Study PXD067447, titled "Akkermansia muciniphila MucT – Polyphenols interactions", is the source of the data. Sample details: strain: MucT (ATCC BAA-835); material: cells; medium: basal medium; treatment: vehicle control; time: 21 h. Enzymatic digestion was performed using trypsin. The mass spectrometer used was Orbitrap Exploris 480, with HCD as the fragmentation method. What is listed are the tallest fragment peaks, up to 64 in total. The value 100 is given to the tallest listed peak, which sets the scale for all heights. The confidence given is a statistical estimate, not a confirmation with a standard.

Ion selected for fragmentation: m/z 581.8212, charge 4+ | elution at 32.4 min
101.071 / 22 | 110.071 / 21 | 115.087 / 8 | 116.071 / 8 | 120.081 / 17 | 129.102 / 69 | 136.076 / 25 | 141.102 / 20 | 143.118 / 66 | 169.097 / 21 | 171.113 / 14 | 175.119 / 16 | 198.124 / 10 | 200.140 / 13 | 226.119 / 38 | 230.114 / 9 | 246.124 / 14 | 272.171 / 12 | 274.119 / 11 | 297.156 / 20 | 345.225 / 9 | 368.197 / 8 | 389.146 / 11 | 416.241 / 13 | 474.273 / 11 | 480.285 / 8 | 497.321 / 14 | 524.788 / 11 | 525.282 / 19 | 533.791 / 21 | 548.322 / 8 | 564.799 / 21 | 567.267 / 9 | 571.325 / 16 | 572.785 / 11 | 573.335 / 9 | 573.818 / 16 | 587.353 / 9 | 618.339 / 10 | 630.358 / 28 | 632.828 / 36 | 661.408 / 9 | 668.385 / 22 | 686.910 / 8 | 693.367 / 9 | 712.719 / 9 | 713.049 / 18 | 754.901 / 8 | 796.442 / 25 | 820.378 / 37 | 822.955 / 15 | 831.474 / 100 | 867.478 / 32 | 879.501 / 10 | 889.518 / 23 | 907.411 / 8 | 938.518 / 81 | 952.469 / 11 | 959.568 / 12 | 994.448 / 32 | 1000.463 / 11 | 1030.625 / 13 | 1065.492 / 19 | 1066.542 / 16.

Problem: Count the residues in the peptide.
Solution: A total of 21 residues.

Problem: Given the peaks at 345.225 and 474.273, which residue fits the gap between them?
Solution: Here the gap is 129.048, a match for glutamate (E) with its residue mass of 129.043.

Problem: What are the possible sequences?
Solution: GLQMHIGSQLTQAKPFLEAVR
Confidence: 99%
Could also be: none in contention

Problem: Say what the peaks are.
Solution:
imm. Q	101.071
imm. H	110.071
imm. F	120.081
a2	143.118
b2	171.113
y1	175.119
y3	345.225
y7^2+	416.241
y4	474.273
y8^2+	480.285
b5	567.267
y10-NH3^2+	571.325
y5	587.353
y11^2+	630.358
y15^2+	822.955
y7	831.474
y16^2+	879.501
b9	952.469
y8	959.568

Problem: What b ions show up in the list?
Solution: b2, b5 and b9.

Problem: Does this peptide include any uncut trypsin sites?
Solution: No.

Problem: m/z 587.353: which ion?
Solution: It is y5 at m/z 587.353: the last 5 residues (LEAVR), charge 1+.